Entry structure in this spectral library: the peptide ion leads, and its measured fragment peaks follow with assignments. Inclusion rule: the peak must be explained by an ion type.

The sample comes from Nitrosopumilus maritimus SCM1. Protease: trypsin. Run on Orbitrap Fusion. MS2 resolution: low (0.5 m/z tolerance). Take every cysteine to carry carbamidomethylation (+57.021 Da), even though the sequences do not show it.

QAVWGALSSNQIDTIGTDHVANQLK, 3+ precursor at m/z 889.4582
```text
159.08, 27 "imm W"
172.10, 14 "a2"
182.06, 20 "b2-H2O"
200.16, 51 "b2"
281.12, 13 "b3-H2O"
282.12, 15 "b3-NH3"
299.24, 100 "b3"
468.29, 22 "b4-NH3"
485.33, 11 "b4"
502.36, 12 "y4"
525.28, 34 "b5-NH3"
542.26, 14 "b5"
573.42, 17 "y5"
596.35, 19 "b6-NH3"
809.51, 14 "y7"
884.18, 46 "y16²⁺"
924.76, 11 "y8"
927.51, 15 "y17²⁺"
971.01, 55 "y18²⁺"
1025.57, 11 "y9"
1027.62, 27 "y19²⁺"
1063.12, 17 "y20²⁺"
1082.58, 60 "y10"
1091.56, 34 "y21²⁺"
1177.75, 14 "y11-H2O"
1184.67, 54 "y22²⁺"
1195.66, 20 "y11"
1296.73, 16 "y12"
1297.77, 11 "y12 13C"
1411.84, 53 "y13"
1412.75, 33 "y13 13C"
1524.93, 15 "y14"
```
Certainty: firm, 99%

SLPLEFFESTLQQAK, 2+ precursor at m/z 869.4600
```text
173.14, 44 "a2"
183.15, 75 "b2-H2O"
201.15, 25 "b2"
218.17, 23 "y2"
298.18, 22 "b3"
328.22, 17 "y3-H2O"
346.20, 28 "y3"
456.31, 13 "y4-H2O"
474.31, 25 "y4"
522.38, 16 "b5-H2O"
587.36, 21 "y5"
669.41, 15 "b6-H2O"
688.40, 31 "y6"
769.44, 79 "y13²⁺"
775.45, 62 "y7"
776.44, 40 "y7 13C"
904.55, 72 "y8"
905.55, 46 "y8 13C"
1051.61, 100 "y9"
1198.63, 95 "y10"
1309.70, 15 "y11-H2O"
1310.71, 12 "y11-H2O 13C"
1327.72, 67 "y11"
1440.75, 15 "y12"
1441.80, 12 "y12 13C"
1537.88, 20 "y13"
```
Certainty: firm, 99%

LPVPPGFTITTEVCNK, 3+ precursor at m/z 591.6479
```text
147.13, 25 "y1"
183.12, 23 "a2"
211.18, 35 "b2"
261.20, 23 "y2"
396.23, 26 "b8-H2O²⁺"
421.22, 30 "y3"
520.29, 52 "y4"
618.45, 21 "b12-H2O²⁺"
649.36, 53 "y5"
650.31, 27 "y5 13C"
684.25, 18 "y12²⁺"
708.42, 67 "b7"
709.44, 19 "b7 13C"
750.39, 75 "y6"
751.38, 26 "y6 13C"
809.47, 70 "b8"
851.44, 100 "y7"
852.45, 39 "y7 13C"
922.58, 38 "b9"
```
Certainty: firm, 99%

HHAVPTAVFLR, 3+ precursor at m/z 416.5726
```text
120.23, 78 "imm F"
175.21, 63 "y1"
271.32, 14 "y2-NH3"
275.24, 74 "b2"
288.31, 25 "y2"
313.30, 14 "b6-H2O²⁺"
328.27, 66 "b3-H2O"
346.30, 47 "b3"
435.41, 98 "y3"
436.33, 30 "y3 13C"
445.34, 100 "b4"
446.32, 33 "b4 13C"
534.43, 70 "y4"
535.42, 26 "y4 13C"
605.50, 79 "y5"
606.46, 30 "y5 13C"
625.37, 14 "b6-H2O"
706.53, 49 "y6"
707.46, 23 "y6 13C"
803.55, 16 "y7"
```
Certainty: firm, 99%